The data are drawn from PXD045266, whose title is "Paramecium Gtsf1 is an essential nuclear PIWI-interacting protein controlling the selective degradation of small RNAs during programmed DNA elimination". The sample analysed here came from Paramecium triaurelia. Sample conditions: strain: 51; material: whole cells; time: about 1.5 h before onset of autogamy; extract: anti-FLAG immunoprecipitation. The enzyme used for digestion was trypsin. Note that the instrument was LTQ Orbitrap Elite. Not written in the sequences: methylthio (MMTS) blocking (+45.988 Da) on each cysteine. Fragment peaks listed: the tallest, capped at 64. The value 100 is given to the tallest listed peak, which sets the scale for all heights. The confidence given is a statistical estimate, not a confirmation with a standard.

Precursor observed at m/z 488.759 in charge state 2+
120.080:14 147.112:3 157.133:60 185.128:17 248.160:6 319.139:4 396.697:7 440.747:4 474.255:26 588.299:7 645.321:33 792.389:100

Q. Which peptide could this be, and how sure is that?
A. AIFGNPETK (high, 99%)

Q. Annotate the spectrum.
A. 120.080: imm(F) | 147.112: y1 | 157.133: a2 | 185.128: b2 | 248.160: y2 | 319.139: internal FGN | 396.697: y7 2+ | 474.255: y4 | 588.299: y5 | 645.321: y6 | 792.389: y7

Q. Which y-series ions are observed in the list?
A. y1, y2, y4, y5, y6 and y7.